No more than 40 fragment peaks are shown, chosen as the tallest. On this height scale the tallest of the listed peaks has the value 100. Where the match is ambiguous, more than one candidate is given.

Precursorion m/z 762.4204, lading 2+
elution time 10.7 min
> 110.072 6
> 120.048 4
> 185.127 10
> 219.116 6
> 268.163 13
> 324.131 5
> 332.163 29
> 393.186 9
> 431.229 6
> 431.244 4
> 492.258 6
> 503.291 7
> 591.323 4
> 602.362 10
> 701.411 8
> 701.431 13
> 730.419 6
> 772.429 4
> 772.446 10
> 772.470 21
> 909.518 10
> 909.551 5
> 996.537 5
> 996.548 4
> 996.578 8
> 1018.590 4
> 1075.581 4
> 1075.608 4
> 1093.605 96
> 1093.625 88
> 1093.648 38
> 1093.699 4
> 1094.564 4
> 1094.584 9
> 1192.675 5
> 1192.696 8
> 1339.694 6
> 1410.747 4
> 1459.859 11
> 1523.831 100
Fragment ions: 503.291 is y5, 602.362 is y6 +V, 701.431 is y7 +V, 772.470 is y8 +A, 909.518 is y9 +H, 996.548 is y10 +S, 1093.605 is y11 +P, 1192.675 is y12 +V, 1339.694 is y13 +M(+15.99), 1410.747 is y14 +A, 185.127 is b2 +LA, 332.163 is b3 +M(+15.99), 431.229 is b4 +V, 1075.608 is y11-H2O, 268.163 is b3-CH4SO, 730.419 is precursor-CH4SO²⁺, 1523.831 is precursor, 393.186 is int PSHA, 591.323 is int PSHAVV, 110.072 is imm H
Candidate: LAM(+15.99)VPSHAVVARTVG
ID confidence: high, 99%
Close rivals: none found
PTMs: oxidation on M3
Mass error: -1.8 ppm
Explained intensity: 61%
Bond coverage: 10 of 14
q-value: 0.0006
Protein: Serotransferrin (TF, Q29443)

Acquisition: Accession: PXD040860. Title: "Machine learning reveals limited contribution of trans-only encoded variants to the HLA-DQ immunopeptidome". Sample source (organism): Homo sapiens. Sample preparation did not include digestion with a protease. Acquisition was done on TripleTOF 5600.